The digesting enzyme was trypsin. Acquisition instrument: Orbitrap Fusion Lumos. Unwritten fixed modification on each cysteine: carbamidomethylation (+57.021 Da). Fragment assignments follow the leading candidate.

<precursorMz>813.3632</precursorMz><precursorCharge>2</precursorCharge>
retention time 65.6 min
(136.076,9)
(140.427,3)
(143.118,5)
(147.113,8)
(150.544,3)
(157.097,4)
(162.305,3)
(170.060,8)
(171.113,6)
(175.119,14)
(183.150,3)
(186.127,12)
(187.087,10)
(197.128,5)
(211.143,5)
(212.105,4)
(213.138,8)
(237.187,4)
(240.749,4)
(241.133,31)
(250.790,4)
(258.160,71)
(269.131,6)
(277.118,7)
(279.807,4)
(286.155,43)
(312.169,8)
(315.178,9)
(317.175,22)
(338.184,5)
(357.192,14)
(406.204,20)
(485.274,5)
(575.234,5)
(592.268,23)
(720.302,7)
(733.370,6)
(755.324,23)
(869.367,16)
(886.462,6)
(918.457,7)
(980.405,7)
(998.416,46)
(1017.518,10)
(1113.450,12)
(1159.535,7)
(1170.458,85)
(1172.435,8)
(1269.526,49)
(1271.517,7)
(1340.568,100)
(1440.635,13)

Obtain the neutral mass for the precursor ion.
Subtract 1.00728 from the m/z and multiply the result by 2: 1624.712 Da.

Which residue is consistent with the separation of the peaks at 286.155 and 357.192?
The peaks are 71.037 apart, matching alanine (A) with residue mass 71.037.

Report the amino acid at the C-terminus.
Residue: arginine (R).

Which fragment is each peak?
175.119 [y(1)+ +R], 406.204 [y(4)+ +GSS], 592.268 [y(6)+ +GE], 755.324 [y(7)+ +Y], 869.367 [y(8)+ +N], 998.416 [y(9)+ +E], 1113.450 [y(10)+ +D], 1170.458 [y(11)+ +G], 1269.526 [y(12)+ +V], 1340.568 [y(13)+ +A], 286.155 [b(2)+ +WV], 357.192 [b(3)+ +A], 575.234 [y(6)-NH3+], 980.405 [y(9)-H2O+], 258.160 [a(2)+], 143.118 [internal VA-CO], 157.097 [internal VG], 171.113 [internal VA], 136.076 [immonium Y]

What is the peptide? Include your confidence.
WVAVGDENYGEGSSR
Confidence: confident

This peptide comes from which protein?
Aconitate hydratase, mitochondrial (g.43913, A0A1B6H3E8, Cuerna arida), residues 665 to 679; the same sequence is also encoded elsewhere (other genes: 1).

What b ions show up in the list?
b2 and b3.

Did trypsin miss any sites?
There are none.